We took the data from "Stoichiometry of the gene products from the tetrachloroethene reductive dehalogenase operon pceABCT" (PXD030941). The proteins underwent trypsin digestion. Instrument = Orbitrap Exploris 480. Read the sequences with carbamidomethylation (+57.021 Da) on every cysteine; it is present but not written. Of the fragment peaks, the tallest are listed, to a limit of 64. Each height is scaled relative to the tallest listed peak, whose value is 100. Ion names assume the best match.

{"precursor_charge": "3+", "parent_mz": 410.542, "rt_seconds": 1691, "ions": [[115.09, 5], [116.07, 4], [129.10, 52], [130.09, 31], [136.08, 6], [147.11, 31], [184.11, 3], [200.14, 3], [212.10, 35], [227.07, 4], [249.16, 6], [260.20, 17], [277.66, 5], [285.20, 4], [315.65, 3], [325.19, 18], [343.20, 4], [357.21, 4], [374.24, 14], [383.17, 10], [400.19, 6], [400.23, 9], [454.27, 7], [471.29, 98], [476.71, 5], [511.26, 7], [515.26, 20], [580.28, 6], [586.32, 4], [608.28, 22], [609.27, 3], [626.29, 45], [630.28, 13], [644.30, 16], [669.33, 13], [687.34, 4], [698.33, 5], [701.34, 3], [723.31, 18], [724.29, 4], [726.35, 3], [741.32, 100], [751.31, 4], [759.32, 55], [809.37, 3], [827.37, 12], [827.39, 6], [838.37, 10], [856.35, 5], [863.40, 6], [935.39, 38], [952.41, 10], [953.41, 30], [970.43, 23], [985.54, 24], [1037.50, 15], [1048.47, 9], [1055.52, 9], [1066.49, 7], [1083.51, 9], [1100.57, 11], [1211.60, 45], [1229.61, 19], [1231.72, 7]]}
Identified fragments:
* 741.32 = b6-H2O
* 471.29 = y4
* 759.32 = b6
* 129.10 = y1-H2O
* 626.29 = b5-H2O
* 212.10 = internal-PN
* 147.11 = y1
* 130.09 = y1-NH3
* 985.54 = y8
* 970.43 = b8
* 515.26 = internal-DRKD
* 1229.61 = prec
* 325.19 = internal-PNL
* 260.20 = y2
* 644.30 = b5
* 374.24 = y3
* 1100.57 = y9
* 952.41 = b8-H2O
* 838.37 = b7-H2O
* 383.17 = b3-H2O
* 400.23 = internal-DRK
* 1083.51 = b9
* 1055.52 = a9
* 511.26 = b4-H2O
* 454.27 = y4-NH3
* 476.71 = b8-H2O++
* 227.07 = b2-H2O
* 586.32 = y5
* 357.21 = y3-NH3
* 285.20 = internal-RK
* 701.34 = y6
* 184.11 = internal-PN-CO
Possible sequences:
  EDRKDDPNLK, probability 0.99
Mods: none; Chemical formula: C50H84N16O20; Share of listed intensity explained: 69%; Order not shown by the fragments: R3-K4